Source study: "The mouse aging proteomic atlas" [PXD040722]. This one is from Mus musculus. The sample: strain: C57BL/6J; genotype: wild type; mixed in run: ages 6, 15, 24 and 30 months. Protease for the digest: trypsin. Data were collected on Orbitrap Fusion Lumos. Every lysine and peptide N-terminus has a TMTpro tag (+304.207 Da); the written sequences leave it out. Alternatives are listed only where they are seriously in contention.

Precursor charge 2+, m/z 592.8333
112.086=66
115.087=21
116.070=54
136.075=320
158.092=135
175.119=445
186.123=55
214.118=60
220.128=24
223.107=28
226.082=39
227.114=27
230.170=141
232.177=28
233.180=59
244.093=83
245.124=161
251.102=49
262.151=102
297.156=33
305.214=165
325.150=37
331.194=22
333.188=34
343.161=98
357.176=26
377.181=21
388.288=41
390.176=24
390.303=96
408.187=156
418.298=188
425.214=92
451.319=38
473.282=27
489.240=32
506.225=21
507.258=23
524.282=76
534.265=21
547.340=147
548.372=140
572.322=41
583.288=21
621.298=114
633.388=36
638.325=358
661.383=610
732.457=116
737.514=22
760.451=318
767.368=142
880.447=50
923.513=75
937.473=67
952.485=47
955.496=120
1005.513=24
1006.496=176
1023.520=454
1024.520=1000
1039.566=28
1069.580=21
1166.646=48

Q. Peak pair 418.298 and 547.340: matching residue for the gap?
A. Delta = 129.042; match: glutamate (E) (residue mass 129.043).

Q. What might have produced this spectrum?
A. IENVYSR
Estimated probability: 99%

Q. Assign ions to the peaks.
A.
175.12  y1 +R
262.15  y2 +S
425.21  y3 +Y
524.28  y4 +V
638.33  y5 +N
767.37  y6 +E
418.30  b1 +I
547.34  b2 +E
661.38  b3 +N
760.45  b4 +V
923.51  b5 +Y
158.09  y1-NH3
245.12  y2-NH3
408.19  y3-NH3
507.26  y4-NH3
621.30  y5-NH3
390.30  a1
633.39  a3
732.46  a4
186.12  int NV-CO
214.12  int NV
223.11  int YS-CO
226.08  int EN-H2O
244.09  int EN
251.10  int YS
325.15  int ENV-H2O
343.16  int ENV
377.18  int NVY
506.23  int ENVY
112.09  Imm-R-NH3
136.08  Imm-Y
305.21  cleaved tag